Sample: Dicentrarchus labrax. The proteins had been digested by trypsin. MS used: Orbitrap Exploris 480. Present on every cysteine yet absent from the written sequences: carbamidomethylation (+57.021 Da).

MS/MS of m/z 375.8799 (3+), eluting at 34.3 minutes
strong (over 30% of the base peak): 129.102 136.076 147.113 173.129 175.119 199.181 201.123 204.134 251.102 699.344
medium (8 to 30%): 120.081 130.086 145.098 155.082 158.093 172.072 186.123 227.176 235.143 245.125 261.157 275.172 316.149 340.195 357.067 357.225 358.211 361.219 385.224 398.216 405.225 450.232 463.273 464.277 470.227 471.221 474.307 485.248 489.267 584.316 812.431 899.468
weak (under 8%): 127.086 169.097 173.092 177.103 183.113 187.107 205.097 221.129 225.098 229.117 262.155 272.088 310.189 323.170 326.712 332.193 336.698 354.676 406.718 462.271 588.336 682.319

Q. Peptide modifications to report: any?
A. No.

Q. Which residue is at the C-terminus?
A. Lysine (K)

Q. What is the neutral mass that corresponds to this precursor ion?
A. Neutral mass: 1124.618 Da; formula: (m/z − 1.00728) × 3.

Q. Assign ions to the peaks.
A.
y1 +K 147.11
y2 +N 261.16
y3 +H 398.22
y4 +S 485.25
y5 +V 584.32
y6 +D 699.34
y7 +L 812.43
y7 2+ 406.72
y8 +S 899.47
y8 2+ 450.23
b2 +LL 227.18
y1-H2O 129.10
y1-NH3 130.09
y6-NH3 682.32
a2 199.18
int. SLD 316.15

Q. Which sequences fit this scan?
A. LLSLDVSHNK
Probability: 99%
Not ruled out: none close